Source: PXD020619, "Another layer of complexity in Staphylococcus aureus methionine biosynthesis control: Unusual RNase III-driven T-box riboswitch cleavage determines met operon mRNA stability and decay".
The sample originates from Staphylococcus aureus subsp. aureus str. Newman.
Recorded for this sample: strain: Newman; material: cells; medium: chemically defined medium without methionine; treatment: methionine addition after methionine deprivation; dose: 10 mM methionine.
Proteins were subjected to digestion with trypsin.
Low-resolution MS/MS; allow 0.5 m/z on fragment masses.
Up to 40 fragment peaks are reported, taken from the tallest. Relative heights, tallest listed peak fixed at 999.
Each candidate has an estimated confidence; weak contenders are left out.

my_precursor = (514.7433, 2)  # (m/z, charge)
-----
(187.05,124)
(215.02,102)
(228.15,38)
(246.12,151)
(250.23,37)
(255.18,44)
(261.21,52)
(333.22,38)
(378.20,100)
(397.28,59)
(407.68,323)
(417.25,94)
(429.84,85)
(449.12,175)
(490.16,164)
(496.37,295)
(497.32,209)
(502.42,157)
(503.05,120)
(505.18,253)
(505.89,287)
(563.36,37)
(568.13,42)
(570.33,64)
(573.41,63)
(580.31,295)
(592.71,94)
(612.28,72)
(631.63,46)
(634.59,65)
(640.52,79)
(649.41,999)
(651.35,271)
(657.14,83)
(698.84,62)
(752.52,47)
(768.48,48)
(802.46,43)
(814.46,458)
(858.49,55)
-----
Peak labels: 187.05 a2 | 215.02 b2 | 228.15 y2-H2O | 246.12 y2 | 378.20 b3 | 407.68 y7 2+ | 417.25 y4 | 449.12 b4 | 505.89 precursor-H2O 2+ | 563.36 y5-NH3 | 580.31 y5 | 612.28 b5 | 651.35 y6 | 814.46 y7
Interpretation: DVYAYNGAR, probability 0.99
Theoretical neutral mass: 1027.4723 Da; Error: -0.3 ppm; Bond coverage: 5 of 8; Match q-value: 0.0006; From protein: Uncharacterized protein (NWMN_2584, A0A0H3KAS3); Location: 134-142; Order taken from the database: D1-V2, N6-G7, A8-R9